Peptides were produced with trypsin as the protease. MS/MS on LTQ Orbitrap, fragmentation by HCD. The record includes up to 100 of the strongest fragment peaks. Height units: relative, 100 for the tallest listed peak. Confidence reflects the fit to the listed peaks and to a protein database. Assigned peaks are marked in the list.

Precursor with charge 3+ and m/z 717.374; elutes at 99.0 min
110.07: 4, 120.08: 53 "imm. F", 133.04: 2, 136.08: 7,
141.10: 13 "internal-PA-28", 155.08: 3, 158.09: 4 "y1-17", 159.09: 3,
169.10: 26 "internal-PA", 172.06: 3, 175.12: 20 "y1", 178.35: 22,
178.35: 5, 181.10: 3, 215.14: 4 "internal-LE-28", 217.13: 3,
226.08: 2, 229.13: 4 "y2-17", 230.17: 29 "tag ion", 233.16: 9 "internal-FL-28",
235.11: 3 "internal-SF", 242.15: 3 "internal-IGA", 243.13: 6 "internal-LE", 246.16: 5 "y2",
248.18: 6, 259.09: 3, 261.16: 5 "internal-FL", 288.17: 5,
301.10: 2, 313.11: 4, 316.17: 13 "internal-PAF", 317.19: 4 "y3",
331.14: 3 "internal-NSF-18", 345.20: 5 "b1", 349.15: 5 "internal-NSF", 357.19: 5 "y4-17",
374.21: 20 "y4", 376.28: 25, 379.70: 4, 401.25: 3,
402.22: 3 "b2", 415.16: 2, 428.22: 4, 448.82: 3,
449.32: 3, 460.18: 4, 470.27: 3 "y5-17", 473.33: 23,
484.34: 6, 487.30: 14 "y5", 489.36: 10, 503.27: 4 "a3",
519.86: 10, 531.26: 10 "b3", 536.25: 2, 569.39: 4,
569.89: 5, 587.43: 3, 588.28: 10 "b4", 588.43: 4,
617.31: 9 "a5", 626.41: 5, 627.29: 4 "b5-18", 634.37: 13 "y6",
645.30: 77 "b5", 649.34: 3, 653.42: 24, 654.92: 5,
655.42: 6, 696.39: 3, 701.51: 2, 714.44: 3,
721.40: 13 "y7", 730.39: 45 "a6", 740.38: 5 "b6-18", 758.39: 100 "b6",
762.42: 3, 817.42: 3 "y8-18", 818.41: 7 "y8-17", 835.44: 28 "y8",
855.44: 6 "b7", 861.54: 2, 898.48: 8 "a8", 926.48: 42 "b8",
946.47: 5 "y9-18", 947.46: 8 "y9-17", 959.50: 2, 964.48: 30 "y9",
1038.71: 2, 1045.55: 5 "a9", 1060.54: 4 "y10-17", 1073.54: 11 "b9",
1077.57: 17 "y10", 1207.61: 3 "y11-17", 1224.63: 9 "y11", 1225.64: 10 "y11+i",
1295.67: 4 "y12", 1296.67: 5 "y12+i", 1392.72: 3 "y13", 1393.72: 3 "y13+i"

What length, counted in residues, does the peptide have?
Peptide length = 19 residues.

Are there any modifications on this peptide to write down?
Yes. Modification entry: a TMT 6/10/11-plex tag on the N-terminus.

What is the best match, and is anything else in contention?
- (+229.16)-DGEGGLPAFLENSFIGAAR: secure, 99%

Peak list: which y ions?
y1, y2, y3, y4, y5, y6, y7, y8, y9, y10, y11, y12 and y13.

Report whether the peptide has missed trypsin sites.
No missed sites.

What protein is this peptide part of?
U8 snoRNA-decapping enzyme (Nudt16, Q6P3D0, Mus musculus), residues 150 to 168.